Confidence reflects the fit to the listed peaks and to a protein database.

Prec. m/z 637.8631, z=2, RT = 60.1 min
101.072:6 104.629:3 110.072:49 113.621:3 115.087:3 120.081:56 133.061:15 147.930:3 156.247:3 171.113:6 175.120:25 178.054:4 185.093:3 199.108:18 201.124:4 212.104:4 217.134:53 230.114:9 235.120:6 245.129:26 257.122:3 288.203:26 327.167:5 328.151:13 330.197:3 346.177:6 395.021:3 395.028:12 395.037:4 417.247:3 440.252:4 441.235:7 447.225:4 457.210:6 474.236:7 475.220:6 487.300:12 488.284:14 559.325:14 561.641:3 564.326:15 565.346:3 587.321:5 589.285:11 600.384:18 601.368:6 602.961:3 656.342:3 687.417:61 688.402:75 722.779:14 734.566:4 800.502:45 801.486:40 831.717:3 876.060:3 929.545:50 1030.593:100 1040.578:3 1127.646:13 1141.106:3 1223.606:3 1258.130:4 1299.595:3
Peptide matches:
1. FPTQISLAQ[+0.9840]LR: 99%
Mods: deamidation on Q9
Explained intensity: 64%
Protein's organism: Homo sapiens
Precursor neutral mass: 1273.712 Da
What each peak is: 101.072 = imm. Q | 120.081 = imm. F | 171.113 = int PT-CO | 175.120 = y1 | 199.108 = int PT | 201.124 = int IS | 212.104 = int TQ-H2O | 217.134 = a2 | 230.114 = int TQ | 245.129 = b2 | 288.203 = y2 | 327.167 = int PTQ | 346.177 = b3 | 417.247 = y3 | 440.252 = int PTQI | 457.210 = b4-NH3 | 474.236 = b4 | 488.284 = y4 | 559.325 = a5 | 564.326 = y10(2+) | 587.321 = b5 | 601.368 = y5 | 656.342 = b6-H2O | 688.402 = y6 | 801.486 = y7 | 929.545 = y8 | 1030.593 = y9 | 1127.646 = y10

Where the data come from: The specimen is from Homo sapiens. Sample details: strain: U2OS; material: cells; method: Q Exactive HF; fraction: F4. Digested with trypsin. Fragmentation was carried out by HCD.